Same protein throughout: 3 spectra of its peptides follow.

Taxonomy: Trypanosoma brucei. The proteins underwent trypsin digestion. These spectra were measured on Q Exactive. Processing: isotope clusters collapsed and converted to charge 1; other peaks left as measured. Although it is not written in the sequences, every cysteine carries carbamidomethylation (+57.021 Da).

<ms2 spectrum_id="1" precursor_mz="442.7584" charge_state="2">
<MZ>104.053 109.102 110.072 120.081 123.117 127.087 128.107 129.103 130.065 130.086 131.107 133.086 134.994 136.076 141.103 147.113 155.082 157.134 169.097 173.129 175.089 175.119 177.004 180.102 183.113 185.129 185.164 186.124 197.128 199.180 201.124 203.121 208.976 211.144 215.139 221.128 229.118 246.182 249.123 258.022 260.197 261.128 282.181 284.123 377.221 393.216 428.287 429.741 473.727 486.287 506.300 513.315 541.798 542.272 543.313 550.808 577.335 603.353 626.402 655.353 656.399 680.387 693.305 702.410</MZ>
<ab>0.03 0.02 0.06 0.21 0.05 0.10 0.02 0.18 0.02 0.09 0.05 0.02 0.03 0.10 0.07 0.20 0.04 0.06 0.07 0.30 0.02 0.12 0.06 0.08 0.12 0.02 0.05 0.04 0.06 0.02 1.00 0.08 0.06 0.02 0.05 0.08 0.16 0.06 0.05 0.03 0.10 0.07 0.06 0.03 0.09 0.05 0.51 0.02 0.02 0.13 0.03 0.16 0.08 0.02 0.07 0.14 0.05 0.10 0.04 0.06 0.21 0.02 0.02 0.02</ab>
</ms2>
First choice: DLLDPALK
How sure: 0.98
Peaks accounted for: y1-H2O at 129.103 | y1-NH3 at 130.086 | y1 at 147.113 | a2 at 201.124 | b2 at 229.118 | y2 at 260.197 | internal PAL at 282.181 | internal DPA at 284.123 | y4 at 428.287 | y5 at 543.313 | y6 at 656.399

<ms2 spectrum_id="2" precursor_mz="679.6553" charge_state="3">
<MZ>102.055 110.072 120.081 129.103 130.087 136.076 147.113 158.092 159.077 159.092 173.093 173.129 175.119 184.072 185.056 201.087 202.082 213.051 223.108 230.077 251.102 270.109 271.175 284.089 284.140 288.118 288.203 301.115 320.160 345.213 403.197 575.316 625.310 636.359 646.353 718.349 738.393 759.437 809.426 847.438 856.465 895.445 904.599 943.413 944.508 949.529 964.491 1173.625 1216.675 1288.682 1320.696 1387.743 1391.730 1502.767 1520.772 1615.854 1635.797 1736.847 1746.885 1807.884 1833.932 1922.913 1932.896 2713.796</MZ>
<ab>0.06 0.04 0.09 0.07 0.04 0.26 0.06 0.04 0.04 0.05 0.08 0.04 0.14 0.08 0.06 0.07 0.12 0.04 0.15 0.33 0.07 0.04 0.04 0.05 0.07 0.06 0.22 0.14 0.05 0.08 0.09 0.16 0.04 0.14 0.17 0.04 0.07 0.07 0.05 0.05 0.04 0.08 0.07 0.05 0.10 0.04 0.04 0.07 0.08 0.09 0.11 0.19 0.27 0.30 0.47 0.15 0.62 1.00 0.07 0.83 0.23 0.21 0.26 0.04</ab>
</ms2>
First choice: NDATDEAFREELASAELR
How sure: 0.99
Peaks accounted for: Imm-E at 102.055 | Imm-F at 120.081 | y1-NH3 at 158.092 | internal AS at 159.077 | internal AT at 173.093 | y1 at 175.119 | internal EA at 201.087 | a2 at 202.082 | b2-NH3 at 213.051 | b2 at 230.077 | internal DAT-H2O at 270.109 | y2-NH3 at 271.175 | b3-NH3 at 284.089 | internal DAT at 288.118 | y2 at 288.203 | b3 at 301.115 | y5 at 575.316 | y6 at 646.353 | y7 at 759.437 | y16-H2O++ at 895.445 | y10 at 1173.625 | y11 at 1320.696 | y12 at 1391.730 | y13-H2O at 1502.767 | y13 at 1520.772 | y14 at 1635.797 | y15 at 1736.847 | y16 at 1807.884 | y17 at 1922.913

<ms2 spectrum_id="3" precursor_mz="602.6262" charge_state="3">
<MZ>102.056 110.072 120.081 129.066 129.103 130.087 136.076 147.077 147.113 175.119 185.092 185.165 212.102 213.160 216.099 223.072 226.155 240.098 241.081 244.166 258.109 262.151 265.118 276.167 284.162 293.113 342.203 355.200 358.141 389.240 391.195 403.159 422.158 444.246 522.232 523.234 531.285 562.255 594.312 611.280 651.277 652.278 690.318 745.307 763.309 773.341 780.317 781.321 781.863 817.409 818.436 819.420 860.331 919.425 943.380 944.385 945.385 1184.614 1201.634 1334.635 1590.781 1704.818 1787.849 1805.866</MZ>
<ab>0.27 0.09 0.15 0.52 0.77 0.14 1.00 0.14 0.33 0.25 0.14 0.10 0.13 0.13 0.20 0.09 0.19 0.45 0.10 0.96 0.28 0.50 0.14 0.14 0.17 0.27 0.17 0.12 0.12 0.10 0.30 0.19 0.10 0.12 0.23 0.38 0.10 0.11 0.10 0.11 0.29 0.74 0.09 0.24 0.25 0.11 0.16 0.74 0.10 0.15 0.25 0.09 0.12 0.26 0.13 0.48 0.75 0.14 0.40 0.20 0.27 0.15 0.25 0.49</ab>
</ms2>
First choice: TNEERDDKGGFIAEPK
How sure: 0.99
Peaks accounted for: Imm-E at 102.056 | Imm-F at 120.081 | y1-H2O at 129.103 | y1-NH3 at 130.087 | y1 at 147.113 | b2 at 216.099 | y2-H2O at 226.155 | y2 at 244.166 | y3-H2O at 355.200 | b7-NH3++ at 422.158 | y4 at 444.246 | b9++ at 523.234 | y10++ at 531.285 | b6 at 745.307 | b14-NH3++ at 773.341 | b14++ at 781.863 | y8 at 818.436 | b7 at 860.331 | y14 at 1590.781 | y15 at 1704.818 | parent at 1805.866

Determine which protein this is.
Kinesin-like protein (Tb08.26A17.630, Q57XC6).

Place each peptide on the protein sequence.
TNEERDDKGGFIAEPK (3-18), DLLDPALK (260-267), NDATDEAFREELASAELR (630-647).

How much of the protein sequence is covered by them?
6% of the protein: 42 of 750 residues.